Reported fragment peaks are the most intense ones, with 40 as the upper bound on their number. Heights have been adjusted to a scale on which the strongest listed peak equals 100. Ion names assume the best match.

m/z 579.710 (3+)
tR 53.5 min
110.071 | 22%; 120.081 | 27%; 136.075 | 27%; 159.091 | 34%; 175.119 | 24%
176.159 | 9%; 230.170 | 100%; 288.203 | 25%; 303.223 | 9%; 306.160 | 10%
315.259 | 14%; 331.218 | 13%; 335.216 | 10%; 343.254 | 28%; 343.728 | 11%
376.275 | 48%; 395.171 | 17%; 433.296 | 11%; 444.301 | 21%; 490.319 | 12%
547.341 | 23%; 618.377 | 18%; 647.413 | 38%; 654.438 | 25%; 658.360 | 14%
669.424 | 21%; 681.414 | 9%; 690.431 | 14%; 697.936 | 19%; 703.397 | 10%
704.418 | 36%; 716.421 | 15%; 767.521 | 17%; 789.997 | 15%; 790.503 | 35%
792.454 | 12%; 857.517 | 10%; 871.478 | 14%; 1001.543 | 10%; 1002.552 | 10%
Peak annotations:
y1+ +K(+229.16) 376.275
y4++ +PGR 343.728
y6+ +GN 857.517
y10++ 647.413
y11++ +T 697.936
b1+ +(+229.16)-L 343.254
b2+ +T 444.301
b4+ +PI 654.438
b5+ +L 767.521
y4-NH3+ 669.424
y4-NH3++ 335.216
a1+ 315.259
tag ion 230.170
Candidates, best first:
1. (+229.16)-LTPILLGNPGRK(+229.16) (prob. 99%)
Modifications: a TMT 6/10/11-plex tag on the N-terminus and a TMT 6/10/11-plex tag on K12
Monoisotopic mass: 1736.1078 Da
Share of listed intensity explained: 43%
Source protein: 11-beta-hydroxysteroid dehydrogenase 1 (Hsd11b1, P50172)
Residues: 263-274
Species: Mus musculus
Neutral mass: 1736.108 Da
Cleavage: one end was not made by the enzyme
Residues the ladder does not order: P3-I4, G7-N8, P9-R11

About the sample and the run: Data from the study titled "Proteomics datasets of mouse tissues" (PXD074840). The sample was prepared from Mus musculus. Sample conditions: strain: C57BL/6N; sex: male and female mixed in TMT set. Peptides were generated by digestion with trypsin. The fragmentation method was HCD, and the measurements were made on Orbitrap Exploris 240.